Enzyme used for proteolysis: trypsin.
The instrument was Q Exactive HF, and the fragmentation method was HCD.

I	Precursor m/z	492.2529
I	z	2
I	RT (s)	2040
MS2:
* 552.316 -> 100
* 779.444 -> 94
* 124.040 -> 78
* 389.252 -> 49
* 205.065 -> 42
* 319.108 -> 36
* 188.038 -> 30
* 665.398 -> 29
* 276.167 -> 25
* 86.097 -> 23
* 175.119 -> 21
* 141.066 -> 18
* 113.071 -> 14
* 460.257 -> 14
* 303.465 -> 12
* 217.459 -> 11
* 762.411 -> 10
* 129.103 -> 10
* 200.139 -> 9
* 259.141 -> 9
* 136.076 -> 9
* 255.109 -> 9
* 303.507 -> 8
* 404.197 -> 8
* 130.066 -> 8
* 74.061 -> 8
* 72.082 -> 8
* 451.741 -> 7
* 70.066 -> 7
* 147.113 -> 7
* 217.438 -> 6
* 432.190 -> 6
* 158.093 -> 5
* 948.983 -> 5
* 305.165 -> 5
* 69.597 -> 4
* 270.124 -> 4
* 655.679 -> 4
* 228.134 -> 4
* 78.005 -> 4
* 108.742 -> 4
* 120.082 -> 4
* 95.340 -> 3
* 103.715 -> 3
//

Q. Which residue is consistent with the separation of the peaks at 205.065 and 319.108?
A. The separation is 114.043, consistent with asparagine (N) at residue mass 114.043.

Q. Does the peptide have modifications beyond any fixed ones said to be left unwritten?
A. Yes; oxidation on M2.

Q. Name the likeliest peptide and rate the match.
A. GM[+15.9949]NLYLTR, probability 0.99

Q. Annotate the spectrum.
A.
  552.316 y4
  779.444 y6
  389.252 y3
  205.065 b2
  319.108 b3
  665.398 y5
  276.167 y2
  86.097 immonium L/I
  175.119 y1
  141.066 b2-CH4SO
  460.257 p-CH4SO++
  762.411 y6-NH3
  200.139 int. NL-CO
  259.141 y2-NH3
  136.076 immonium Y
  255.109 b3-CH4SO
  404.197 a4
  74.061 immonium T
  432.190 b4
  158.093 y1-NH3
  228.134 int. NL

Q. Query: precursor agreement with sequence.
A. Compared with the calculated m/z (492.2526), the error amounts to +0.7 ppm.

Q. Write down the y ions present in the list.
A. y1, y2, y3, y4, y5 and y6.

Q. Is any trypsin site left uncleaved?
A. Missed cleavages: none.